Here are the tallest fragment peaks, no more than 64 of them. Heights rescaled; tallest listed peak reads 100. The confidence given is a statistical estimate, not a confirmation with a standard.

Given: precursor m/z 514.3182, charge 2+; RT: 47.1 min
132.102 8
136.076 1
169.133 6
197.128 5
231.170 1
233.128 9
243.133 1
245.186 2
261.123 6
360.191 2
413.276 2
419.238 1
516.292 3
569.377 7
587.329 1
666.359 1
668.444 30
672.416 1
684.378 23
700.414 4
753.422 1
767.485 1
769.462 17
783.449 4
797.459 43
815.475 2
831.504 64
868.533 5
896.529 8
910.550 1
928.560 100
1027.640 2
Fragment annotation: y1 at 132.10 | y2 at 245.19 | y4 at 413.28 | y5 at 569.38 | y6 at 668.44 | y7 at 831.50 | y8 at 928.56 | b2 at 197.13 | b3 at 360.19 | b7 at 783.45 | b8 at 896.53 | a2 at 169.13 | a8 at 868.53 | PY-CO internal at 233.13 | PY internal at 261.12 | YVR internal at 419.24 | PYVR internal at 516.29 | PYVRPA internal at 684.38 | Imm-Y at 136.08
Plausible peptides:
* VPYVRPAIL, confident, 99%
Formula: C50H82N12O11; Mass error: -0.7 ppm; Share of listed intensity explained: 79%; Backbone bonds with an ion: 7 of 8; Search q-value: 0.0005; Protein's organism: Homo sapiens; Measured neutral mass: 1026.622 Da; Residues whose order the peaks leave open: P6-A7

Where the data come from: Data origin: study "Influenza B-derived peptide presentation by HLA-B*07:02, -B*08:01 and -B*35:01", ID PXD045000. Species of origin: Homo sapiens. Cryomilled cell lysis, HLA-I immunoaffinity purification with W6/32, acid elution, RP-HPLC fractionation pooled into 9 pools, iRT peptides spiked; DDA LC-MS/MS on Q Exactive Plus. The peptides were analyzed without enzymatic digestion.